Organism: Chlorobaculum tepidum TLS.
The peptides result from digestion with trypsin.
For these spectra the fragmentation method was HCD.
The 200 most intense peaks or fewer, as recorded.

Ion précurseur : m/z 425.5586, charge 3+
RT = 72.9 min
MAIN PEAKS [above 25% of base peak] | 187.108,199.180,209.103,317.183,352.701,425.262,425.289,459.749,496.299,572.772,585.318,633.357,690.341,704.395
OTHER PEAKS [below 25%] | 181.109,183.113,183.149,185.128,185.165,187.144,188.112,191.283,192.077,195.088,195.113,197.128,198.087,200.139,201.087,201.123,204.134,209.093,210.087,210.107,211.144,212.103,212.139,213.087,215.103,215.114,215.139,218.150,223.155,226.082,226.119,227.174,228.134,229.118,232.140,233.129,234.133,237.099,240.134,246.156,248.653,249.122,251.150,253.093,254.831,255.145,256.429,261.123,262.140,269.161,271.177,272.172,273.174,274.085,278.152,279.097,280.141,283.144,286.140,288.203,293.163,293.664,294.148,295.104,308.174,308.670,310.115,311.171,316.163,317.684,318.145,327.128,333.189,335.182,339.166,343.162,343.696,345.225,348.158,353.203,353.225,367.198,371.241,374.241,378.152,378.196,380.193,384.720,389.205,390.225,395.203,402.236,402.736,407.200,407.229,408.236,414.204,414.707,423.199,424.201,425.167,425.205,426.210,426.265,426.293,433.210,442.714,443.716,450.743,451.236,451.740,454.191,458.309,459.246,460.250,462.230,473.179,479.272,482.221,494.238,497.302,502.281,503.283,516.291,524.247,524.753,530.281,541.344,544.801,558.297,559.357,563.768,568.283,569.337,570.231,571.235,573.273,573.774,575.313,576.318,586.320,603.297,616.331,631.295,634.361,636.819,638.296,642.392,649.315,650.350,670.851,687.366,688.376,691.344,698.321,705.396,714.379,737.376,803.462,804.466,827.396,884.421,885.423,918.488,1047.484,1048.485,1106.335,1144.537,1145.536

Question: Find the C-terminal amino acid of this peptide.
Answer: Arginine, written R.

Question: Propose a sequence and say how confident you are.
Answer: EGGLDVAHAHLR, near certain

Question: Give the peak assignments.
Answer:
b3-H2O: 226.082
internal GGL: 228.134
y4^2: 248.653
y2-NH3: 271.177
internal AHA: 280.141
internal GLD: 286.140
y2: 288.203
internal VAH: 308.174
y5-NH3^2: 308.670
y5^2: 317.183
y5^2 M+1: 317.684
b4-H2O: 339.166
internal GGLD: 343.162
y6^2: 352.701
y6^2 M+1: 353.203
y7^2: 402.236
y7^2 M+1: 402.736
y3-NH3: 408.236
internal DVAH: 423.199
internal DVAH M+1: 424.201
y8-H2O^2: 450.743
y8-NH3^2: 451.236
y8-NH3^2 M+1: 451.740
b5-H2O: 454.191
internal HAHL: 459.246
y8^2: 459.749
y8^2 M+1: 460.250
y4-NH3: 479.272
b10^2: 494.238
y4: 496.299
y4 M+1: 497.302
y9^2: 516.291
y10^2: 544.801
y5-NH3: 616.331
y5: 633.357
y5 M+1: 634.361
y6-NH3: 687.366
y6: 704.395
y6 M+1: 705.396
y7: 803.462
y7 M+1: 804.466
y8: 918.488
Probably mixed in: LIAEKPYGHDLESAR (4+, m/z 425.48): b2 227.174, y2 246.156, y3 333.189, y4 462.230, y5 575.313, y6 690.341, y7 827.396, y8 884.421, y9 1047.484, y10 1144.537